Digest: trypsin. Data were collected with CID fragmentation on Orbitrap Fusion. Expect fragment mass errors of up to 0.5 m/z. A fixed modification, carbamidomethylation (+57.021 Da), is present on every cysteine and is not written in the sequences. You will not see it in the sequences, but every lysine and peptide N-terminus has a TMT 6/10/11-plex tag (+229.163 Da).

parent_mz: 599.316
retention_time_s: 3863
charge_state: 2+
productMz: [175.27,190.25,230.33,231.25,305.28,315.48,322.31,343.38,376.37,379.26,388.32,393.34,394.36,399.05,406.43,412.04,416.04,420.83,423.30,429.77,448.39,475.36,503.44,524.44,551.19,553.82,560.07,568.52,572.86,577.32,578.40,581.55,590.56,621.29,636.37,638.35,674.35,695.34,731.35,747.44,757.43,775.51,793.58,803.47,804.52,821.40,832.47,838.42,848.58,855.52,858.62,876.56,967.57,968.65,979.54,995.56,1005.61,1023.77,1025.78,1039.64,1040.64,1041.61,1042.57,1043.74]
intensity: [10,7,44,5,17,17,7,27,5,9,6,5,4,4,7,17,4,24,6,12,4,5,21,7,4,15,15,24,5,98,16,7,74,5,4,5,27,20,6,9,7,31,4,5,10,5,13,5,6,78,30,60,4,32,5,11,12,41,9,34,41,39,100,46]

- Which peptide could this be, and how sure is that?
  LCGNTTFR, very strong, 99%

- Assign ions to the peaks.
  855.52 [y7], 590.56 [p-H2O 2+], 876.56 [b6], 1023.77 [b7], 775.51 [b5], 858.62 [b6-H2O], 343.38 [b1], 674.35 [b4], 503.44 [b2], 695.34 [y6], 305.28 [y2-NH3], 315.48 [a1], 1005.61 [b7-H2O], 995.56 [a7], 175.27 [y1], 747.44 [a5], 406.43 [y3-NH3], 322.31 [y2], 524.44 [y4], 757.43 [b5-H2O], 423.30 [y3], 848.58 [a6], 638.35 [y5], 475.36 [a2], 838.42 [y7-NH3]

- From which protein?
  phosphopyruvate hydratase (PAPYR_1396, A0SNX4), residues 136 to 143.

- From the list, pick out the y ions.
  y1, y2, y3, y4, y5, y6 and y7.